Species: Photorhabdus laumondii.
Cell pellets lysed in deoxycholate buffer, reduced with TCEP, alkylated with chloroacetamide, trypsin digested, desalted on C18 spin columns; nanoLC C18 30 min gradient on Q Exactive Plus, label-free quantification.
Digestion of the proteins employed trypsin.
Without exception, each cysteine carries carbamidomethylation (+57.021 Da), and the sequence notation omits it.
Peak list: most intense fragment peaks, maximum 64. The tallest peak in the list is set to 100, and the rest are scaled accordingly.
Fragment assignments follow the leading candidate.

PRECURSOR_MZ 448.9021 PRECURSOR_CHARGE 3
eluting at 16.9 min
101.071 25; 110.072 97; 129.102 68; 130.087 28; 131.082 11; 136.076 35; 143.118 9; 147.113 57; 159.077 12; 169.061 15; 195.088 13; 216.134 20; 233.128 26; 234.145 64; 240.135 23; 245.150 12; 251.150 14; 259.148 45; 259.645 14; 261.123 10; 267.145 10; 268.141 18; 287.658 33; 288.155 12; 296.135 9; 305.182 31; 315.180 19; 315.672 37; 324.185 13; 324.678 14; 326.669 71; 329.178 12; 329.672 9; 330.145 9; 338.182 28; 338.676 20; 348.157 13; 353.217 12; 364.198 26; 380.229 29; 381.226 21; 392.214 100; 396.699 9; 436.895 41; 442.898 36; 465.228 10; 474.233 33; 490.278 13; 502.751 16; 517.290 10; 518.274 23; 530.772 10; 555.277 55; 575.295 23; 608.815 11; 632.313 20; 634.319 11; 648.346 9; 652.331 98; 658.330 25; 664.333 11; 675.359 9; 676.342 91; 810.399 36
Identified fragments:
mz,ion
101.071,a_1
110.072,imm H
129.102,y_1-H2O
130.087,y_1-NH3
131.082,internal GT-CO
136.076,imm Y
147.113,y_1
159.077,internal GT
169.061,b_2-NH3
195.088,internal HG
216.134,y_2-H2O
233.128,internal PY-CO
234.145,y_2
251.150,internal IH
259.148,b_5-H2O^2
259.645,b_5-H2O^2+i
261.123,internal PY
267.145,b_3-H2O
287.658,b_6-H2O^2
288.155,y_3-NH3
296.135,internal HGT
305.182,y_3
326.669,y_6^2
330.145,internal PYS-H2O
338.182,b_7-H2O^2
338.676,b_7-NH3^2
348.157,internal PYS
380.229,b_4-H2O
392.214,y_4
396.699,y_8-H2O^2
442.898,precursor-H2O^3
465.228,y_9-H2O^2
474.233,y_9^2
517.290,b_5-H2O
518.274,b_5-NH3
530.772,y_10^2
555.277,y_5
575.295,b_6-NH3
608.815,y_12^2
634.319,y_6-H2O
652.331,y_6
675.359,b_7-H2O
676.342,b_7-NH3
810.399,y_8
Match: QGVIHGTPYSASK
ID confidence: high
Molecular formula: C59H93N17O19
Calculated mass: 1343.6834 Da
Precursor error: +0.8 ppm
Matched intensity: 79%